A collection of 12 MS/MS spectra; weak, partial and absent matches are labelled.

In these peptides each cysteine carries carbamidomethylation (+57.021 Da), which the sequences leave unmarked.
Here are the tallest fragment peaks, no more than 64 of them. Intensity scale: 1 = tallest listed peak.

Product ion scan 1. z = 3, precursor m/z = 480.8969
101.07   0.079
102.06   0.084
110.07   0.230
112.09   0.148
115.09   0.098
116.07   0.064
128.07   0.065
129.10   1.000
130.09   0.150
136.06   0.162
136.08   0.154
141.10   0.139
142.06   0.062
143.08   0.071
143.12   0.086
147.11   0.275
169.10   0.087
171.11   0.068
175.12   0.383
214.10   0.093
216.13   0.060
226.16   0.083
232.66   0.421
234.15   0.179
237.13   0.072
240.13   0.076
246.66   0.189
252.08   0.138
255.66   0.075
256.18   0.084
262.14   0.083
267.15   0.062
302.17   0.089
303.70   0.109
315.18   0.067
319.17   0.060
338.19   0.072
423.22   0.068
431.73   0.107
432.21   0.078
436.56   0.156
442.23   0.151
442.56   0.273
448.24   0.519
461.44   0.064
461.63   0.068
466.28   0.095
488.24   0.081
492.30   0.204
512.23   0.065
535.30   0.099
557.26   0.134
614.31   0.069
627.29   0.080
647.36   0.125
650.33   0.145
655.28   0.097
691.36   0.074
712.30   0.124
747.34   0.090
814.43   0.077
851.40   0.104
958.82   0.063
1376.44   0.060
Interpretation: VRVHSNDS[+79.9663]YKR
Match confidence: fairly confident, 85%
Alternative assignments: VRVHS[+79.9663]NDSYKR - doubtful, 15%
Too few site-determining ions to place the modification firmly.
Theoretical neutral mass: 1439.6671 Da
Intensity explained: 28%
Bonds covered: 4 of 10
Fragment ions, taking the likeliest candidate: 175.12 is y1 | 466.28 is y3 | 256.18 is b2 | 492.30 is b4 | 246.66 is b4++ | 535.30 is y4-H3PO4 | 650.33 is y5-H3PO4 | 851.40 is y7-H3PO4 | 338.19 is b6-H2O++ | 448.24 is parent-H3PO4+++ | 110.07 is immonium H | 112.09 is immonium R-NH3 | 136.08 is immonium Y

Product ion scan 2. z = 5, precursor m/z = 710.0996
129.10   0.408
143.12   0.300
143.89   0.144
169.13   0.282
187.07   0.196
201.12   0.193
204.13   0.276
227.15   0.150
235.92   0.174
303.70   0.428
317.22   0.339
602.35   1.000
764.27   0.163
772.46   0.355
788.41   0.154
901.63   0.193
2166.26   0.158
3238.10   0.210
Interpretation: not identified

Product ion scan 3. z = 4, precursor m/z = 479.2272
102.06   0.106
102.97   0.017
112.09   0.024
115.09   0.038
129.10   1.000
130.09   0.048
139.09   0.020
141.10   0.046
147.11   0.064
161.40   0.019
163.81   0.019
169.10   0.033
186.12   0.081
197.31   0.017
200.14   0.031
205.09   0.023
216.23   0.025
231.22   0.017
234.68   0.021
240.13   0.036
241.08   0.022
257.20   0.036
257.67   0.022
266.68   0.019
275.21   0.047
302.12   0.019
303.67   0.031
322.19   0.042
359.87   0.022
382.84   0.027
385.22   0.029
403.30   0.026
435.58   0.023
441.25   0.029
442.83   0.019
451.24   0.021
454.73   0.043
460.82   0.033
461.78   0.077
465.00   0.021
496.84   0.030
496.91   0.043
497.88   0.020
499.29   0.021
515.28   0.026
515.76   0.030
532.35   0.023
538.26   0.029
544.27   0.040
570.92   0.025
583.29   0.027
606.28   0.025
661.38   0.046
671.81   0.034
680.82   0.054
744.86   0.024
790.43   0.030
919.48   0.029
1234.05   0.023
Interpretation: unidentified

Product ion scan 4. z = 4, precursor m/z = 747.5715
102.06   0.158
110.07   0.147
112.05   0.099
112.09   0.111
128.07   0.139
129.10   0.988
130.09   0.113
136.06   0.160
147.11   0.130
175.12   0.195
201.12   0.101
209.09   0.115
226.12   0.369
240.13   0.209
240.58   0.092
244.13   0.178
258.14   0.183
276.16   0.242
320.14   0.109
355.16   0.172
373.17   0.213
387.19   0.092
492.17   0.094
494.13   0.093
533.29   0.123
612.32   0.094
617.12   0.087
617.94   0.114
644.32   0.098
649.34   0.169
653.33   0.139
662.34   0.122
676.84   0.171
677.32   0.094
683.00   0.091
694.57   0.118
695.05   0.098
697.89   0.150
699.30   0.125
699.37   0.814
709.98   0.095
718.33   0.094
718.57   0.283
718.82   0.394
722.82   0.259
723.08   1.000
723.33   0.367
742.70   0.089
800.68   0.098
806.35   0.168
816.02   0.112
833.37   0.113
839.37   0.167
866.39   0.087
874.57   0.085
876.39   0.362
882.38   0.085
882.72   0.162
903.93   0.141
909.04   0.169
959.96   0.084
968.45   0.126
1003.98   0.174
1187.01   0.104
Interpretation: none found

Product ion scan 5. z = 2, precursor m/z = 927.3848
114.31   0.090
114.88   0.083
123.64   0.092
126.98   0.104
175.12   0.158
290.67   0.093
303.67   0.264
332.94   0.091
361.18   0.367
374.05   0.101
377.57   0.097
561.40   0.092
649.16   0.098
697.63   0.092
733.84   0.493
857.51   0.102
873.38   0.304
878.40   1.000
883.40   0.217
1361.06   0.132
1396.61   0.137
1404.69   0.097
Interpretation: no confident match

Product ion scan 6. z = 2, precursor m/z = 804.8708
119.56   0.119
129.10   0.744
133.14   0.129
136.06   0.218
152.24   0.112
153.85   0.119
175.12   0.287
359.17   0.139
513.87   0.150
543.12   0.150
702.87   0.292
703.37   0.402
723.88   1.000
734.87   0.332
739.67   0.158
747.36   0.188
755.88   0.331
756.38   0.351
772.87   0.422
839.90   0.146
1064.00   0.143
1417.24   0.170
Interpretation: not identified

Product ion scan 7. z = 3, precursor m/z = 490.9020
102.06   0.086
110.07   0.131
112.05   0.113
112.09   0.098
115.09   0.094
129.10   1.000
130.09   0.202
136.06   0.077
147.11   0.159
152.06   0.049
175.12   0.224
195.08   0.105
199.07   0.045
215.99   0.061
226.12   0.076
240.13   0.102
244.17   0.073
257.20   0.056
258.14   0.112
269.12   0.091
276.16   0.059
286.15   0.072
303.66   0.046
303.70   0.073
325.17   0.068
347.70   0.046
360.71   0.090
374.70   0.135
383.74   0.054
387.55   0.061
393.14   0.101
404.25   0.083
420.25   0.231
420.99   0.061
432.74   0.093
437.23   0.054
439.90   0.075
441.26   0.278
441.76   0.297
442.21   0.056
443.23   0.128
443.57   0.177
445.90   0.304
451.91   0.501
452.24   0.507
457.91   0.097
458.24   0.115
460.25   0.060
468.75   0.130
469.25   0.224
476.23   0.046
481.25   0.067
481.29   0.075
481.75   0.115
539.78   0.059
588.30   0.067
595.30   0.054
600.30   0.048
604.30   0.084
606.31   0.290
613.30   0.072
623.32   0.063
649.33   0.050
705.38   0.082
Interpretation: no peptide assigned

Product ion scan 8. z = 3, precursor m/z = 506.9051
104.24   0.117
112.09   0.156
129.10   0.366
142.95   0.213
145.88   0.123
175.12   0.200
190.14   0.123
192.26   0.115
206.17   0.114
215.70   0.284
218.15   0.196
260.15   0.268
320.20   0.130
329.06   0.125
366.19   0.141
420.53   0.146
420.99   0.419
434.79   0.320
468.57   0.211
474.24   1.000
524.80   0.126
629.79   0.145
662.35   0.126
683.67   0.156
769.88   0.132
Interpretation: unassigned

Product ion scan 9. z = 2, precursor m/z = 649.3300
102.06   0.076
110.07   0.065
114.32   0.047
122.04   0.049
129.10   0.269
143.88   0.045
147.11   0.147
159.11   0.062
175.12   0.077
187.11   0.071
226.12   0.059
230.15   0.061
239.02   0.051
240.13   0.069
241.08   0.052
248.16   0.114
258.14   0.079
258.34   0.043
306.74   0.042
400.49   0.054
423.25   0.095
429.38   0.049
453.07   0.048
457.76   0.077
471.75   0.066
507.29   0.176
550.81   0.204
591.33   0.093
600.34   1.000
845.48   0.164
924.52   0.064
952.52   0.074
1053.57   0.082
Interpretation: not identified

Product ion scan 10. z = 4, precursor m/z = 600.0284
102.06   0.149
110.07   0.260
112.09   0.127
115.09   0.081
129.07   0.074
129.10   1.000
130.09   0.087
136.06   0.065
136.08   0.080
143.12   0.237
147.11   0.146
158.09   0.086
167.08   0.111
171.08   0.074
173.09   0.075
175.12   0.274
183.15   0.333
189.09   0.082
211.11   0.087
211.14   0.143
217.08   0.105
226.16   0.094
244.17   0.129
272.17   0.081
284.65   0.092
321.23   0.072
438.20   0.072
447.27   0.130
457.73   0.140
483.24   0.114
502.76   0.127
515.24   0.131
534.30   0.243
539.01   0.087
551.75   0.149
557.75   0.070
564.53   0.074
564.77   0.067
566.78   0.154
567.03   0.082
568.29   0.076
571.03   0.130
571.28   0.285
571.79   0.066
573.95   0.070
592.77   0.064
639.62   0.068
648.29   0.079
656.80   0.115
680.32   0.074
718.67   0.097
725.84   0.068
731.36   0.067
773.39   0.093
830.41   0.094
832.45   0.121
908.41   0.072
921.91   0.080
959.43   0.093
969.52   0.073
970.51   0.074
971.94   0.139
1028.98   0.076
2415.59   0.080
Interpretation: no confident match

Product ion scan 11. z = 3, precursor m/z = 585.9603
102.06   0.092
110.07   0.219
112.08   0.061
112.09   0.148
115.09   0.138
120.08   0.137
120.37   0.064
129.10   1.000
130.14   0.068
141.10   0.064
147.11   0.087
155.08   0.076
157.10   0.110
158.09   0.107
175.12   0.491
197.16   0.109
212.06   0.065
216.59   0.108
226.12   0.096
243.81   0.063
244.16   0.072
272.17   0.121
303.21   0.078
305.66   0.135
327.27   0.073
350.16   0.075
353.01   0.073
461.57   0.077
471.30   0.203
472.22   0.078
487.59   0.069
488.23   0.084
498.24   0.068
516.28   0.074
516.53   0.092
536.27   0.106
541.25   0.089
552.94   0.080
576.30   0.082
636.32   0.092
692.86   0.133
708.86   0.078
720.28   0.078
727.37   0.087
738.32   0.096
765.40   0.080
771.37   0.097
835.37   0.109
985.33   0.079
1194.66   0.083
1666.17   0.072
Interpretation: not identified

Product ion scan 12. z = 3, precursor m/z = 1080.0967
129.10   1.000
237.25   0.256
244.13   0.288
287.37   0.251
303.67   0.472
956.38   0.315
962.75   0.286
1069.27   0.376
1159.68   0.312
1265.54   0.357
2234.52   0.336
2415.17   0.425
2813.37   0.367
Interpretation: unassigned

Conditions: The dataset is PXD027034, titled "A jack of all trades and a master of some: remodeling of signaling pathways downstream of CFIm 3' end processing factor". The biological source of the sample is Homo sapiens. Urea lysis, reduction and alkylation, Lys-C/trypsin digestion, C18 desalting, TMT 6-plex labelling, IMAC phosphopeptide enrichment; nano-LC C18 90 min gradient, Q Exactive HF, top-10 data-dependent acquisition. Instrument: Q Exactive HF.